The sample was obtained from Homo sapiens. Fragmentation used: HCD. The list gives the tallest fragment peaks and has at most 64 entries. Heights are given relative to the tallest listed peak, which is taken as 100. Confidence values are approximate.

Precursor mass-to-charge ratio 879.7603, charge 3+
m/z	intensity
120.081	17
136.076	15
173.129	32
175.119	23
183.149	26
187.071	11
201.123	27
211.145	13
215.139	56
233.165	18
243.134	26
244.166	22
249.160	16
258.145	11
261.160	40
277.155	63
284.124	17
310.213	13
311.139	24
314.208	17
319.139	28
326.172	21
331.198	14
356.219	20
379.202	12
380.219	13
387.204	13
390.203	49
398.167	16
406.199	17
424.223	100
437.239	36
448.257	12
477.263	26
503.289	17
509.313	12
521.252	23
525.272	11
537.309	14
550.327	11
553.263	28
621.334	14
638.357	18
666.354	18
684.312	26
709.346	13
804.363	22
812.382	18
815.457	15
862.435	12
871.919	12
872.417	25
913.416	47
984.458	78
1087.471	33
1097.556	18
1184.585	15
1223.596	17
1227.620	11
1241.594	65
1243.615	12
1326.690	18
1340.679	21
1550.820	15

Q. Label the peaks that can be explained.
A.
| m/z | ion |
|---|---|
| 175.119 | y1 |
| 390.203 | y3 |
| 521.252 | y4 |
| 684.312 | y5 |
| 812.382 | y6 |
| 913.416 | y7 |
| 984.458 | y8 |
| 1097.556 | y9 |
| 1184.585 | y10 |
| 1241.594 | y11 |
| 1340.679 | y12 |
| 1550.820 | y14 |
| 201.123 | b2 |
| 314.208 | b3 |
| 804.363 | b7 |
| 1087.471 | b10 |
| 1223.596 | y11-18 |
| 173.129 | a2 |
| 258.145 | int GSI |
| 284.124 | int PAD |
| 310.213 | int PLV |
| 326.172 | int DPL |
| 398.167 | int NPAD |
| 136.076 | imm(Y) |

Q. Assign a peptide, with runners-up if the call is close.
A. SLLTDC[Carbamidomethyl]NPADPLVGSIATQYMTNR
Confidence: 99%